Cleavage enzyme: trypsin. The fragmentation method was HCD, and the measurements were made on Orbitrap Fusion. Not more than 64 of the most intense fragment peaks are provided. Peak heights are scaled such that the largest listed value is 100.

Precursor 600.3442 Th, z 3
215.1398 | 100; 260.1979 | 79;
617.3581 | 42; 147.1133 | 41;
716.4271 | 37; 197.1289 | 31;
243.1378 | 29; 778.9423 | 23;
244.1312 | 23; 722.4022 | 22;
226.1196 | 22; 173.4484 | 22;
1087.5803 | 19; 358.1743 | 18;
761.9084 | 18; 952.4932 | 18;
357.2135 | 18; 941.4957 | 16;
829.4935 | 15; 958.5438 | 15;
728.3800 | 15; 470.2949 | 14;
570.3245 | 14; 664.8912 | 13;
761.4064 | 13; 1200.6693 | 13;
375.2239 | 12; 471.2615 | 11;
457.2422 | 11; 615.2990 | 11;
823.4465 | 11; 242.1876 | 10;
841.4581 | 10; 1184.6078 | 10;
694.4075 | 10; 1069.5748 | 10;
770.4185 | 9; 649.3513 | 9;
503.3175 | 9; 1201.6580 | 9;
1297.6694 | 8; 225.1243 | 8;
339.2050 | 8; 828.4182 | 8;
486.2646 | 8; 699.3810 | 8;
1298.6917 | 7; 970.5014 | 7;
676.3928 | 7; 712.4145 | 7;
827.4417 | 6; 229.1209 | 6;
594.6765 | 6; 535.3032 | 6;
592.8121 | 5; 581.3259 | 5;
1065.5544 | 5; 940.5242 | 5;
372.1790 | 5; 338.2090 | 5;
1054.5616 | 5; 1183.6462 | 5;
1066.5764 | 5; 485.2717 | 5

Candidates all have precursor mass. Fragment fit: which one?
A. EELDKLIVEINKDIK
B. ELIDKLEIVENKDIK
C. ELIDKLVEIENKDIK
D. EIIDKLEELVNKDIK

EIIDKLEELVNKDIK (D).

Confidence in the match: 99%
Matched peaks: 147.11 y(1), 215.14 a(2), 225.12 b(2)-H2O, 243.14 b(2), 260.20 y(2), 338.21 b(3)-H2O, 357.21 y(3)-H2O, 375.22 y(3), 470.29 int IIDK, 471.26 y(8)-NH3 2+, 503.32 y(4), 535.30 y(9)-H2O 2+, 581.33 b(5)-H2O, 594.68 p-NH3 3+, 617.36 y(5), 664.89 y(11) 2+, 694.41 b(6)-H2O, 712.41 b(6), 716.43 y(6), 722.40 y(12) 2+, 761.41 b(13)-H2O 2+, 761.91 b(13)-NH3 2+, 770.42 b(13) 2+, 778.94 y(13) 2+, 823.45 b(7)-H2O, 829.49 y(7), 841.46 b(7), 940.52 y(8)-H2O, 952.49 b(8)-H2O, 958.54 y(8), 970.50 b(8), 1066.58 b(9)-NH3, 1069.57 y(9)-H2O, 1087.58 y(9), 1183.65 y(10)-NH3, 1200.67 y(10)